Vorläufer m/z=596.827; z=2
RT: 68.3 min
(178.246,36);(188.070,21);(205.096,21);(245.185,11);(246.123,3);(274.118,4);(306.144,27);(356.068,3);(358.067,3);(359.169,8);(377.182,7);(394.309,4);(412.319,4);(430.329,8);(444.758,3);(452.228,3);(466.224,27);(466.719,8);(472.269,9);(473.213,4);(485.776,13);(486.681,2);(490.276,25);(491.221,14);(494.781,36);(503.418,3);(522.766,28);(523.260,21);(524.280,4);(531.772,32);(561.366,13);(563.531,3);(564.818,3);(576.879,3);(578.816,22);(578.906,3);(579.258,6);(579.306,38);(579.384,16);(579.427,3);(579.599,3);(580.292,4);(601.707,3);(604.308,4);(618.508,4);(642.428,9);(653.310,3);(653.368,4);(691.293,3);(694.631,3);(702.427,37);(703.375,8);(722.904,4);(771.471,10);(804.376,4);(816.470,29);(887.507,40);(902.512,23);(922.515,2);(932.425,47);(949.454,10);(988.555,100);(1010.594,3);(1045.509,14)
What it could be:
#1 RYAVVLNATW | near certain, 99%
Chemical formula: C56H85N15O14 | Explained intensity: 44% | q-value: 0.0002 | Source protein: Stearoyl-CoA desaturase (SCD, O00767) | Position in protein: 253-262 | Species: Homo sapiens | Neutral mass: 1191.639 Da | Stretches of unproven order: R1-V4
Peak assignments:
m/z 988.555: b9
m/z 887.507: b8
m/z 702.427: b6
m/z 494.781: b9++
m/z 816.470: b7
m/z 306.144: y2
m/z 490.276: b4
m/z 205.096: y1
m/z 491.221: y4
m/z 485.776: b9-H2O++
m/z 472.269: b4-H2O
m/z 703.375: y6
m/z 359.169: y3-H2O
m/z 377.182: y3
m/z 604.308: y5
m/z 473.213: y4-H2O

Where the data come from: Sample: Homo sapiens. Recorded for this sample: material: CD34-enriched hematopoietic progenitor cells from mobilized blood; clinical group: benign (no hematological malignancy); extract: HLA class I peptides (W6/32 immunoaffinity); method: nano-LC-MS/MS, Orbitrap Fusion Lumos, CID, positive. Enzyme: none (no digestion step). For these spectra the fragmentation method was CID.